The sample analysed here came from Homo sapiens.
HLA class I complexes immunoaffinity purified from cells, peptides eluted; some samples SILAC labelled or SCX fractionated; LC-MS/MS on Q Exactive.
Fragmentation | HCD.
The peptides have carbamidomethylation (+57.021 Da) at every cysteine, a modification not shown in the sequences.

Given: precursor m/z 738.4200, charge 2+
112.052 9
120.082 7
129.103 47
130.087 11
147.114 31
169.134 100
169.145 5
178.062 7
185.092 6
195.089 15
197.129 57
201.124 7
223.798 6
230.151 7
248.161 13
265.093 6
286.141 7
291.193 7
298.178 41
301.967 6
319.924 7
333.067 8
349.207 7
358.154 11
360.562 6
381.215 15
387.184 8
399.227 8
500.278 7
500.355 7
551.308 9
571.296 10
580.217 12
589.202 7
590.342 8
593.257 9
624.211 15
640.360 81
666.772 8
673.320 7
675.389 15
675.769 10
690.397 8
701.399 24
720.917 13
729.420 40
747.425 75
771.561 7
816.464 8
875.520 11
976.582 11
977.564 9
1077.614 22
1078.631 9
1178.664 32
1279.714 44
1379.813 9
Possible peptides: {"PVTTTTKPVTTTTK": "99%"}
Explained intensity: 68% | Bond coverage: 10 of 13 | Source protein: Collagen alpha-3(VI) chain (COL6A3, P12111) | Location: 2882-2895 | Precursor neutral mass: 1474.825 Da
Fragment matches:
112.052 9 ?
120.082 7 ?
129.103 47 y1-H2O
130.087 11 y1-NH3
147.114 31 y1
169.134 100 a2
169.145 5 ?
178.062 7 ?
185.092 6 ?
195.089 15 ?
197.129 57 b2
201.124 7 internal VT
223.798 6 ?
230.151 7 y2-H2O
248.161 13 y2
265.093 6 ?
286.141 7 ?
291.193 7 ?
298.178 41 b3
301.967 6 ?
319.924 7 ?
333.067 8 ?
349.207 7 y3
358.154 11 ?
360.562 6 ?
381.215 15 b4-H2O
387.184 8 ?
399.227 8 b4
500.278 7 b5
500.355 7 ?
551.308 9 y5
571.296 10 ?
580.217 12 ?
589.202 7 ?
590.342 8 ?
593.257 9 ?
624.211 15 ?
640.360 81 y12++
666.772 8 ?
673.320 7 ?
675.389 15 ?
675.769 10 ?
690.397 8 ?
701.399 24 ?
720.917 13 ?
729.420 40 b7
747.425 75 y7
771.561 7 ?
816.464 8 ?
875.520 11 y8
976.582 11 y9
977.564 9 ?
1077.614 22 y10
1078.631 9 ?
1178.664 32 y11
1279.714 44 y12
1379.813 9 ?